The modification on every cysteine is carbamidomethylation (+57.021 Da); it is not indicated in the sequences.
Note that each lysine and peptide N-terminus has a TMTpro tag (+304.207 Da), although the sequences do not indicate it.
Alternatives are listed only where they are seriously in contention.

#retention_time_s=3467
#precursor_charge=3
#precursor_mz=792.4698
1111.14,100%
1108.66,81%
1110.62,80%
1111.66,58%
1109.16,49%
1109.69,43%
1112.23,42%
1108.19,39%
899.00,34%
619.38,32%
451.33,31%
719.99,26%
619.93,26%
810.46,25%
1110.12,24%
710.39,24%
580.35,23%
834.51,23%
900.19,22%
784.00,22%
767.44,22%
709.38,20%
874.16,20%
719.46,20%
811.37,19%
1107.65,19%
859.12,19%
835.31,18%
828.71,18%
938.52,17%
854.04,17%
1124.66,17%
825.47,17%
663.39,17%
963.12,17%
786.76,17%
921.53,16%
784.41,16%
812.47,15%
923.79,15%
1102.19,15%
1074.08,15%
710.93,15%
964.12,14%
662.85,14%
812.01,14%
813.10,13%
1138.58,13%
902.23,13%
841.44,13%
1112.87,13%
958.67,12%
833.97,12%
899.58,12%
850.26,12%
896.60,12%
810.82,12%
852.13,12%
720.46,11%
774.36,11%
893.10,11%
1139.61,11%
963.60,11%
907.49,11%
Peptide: GVSKGSISIQTEEK
How sure: very high
Modifications: only the fixed ones | Elemental formula: C85[13C]21H182N20[15N]6O33 | Calculated monoisotopic mass: 2374.3889 Da | Matched intensity: 23% | Bonds covered: 8 of 13 | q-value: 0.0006 | Protein: Semenogelin-2 (SEMG2, Q95196) | Species: Macaca mulatta | Observed mass: 2374.388 Da | Residues whose order the peaks leave open: G1-S6
Fragment assignments: 451.33: y1, 580.35: y2, 709.38: y3, 810.46: y4, 938.52: y5, 1138.58: y7, 1124.66: b6, 619.38: b7(2+), 662.85: b8(2+), 719.46: b9(2+), 833.97: b11(2+), 899.00: b12(2+), 963.12: b13(2+), 921.53: y5-NH3, 1107.65: b6-NH3, 786.76: precursor-H2O(3+), 1139.61: y7 iso1

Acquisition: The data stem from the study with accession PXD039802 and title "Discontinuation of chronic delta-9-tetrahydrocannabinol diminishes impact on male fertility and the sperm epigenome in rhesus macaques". Organism: Macaca mulatta. Conditions of this sample: run type: fraction series; material: seminal fluid; mixed conditions: pre-THC, moderate THC, heavy THC and post-discontinuation samples plus pooled reference. Proteolysis was carried out with trypsin. MS used: Orbitrap Fusion. Low-resolution MS/MS; allow 0.5 m/z on fragment masses.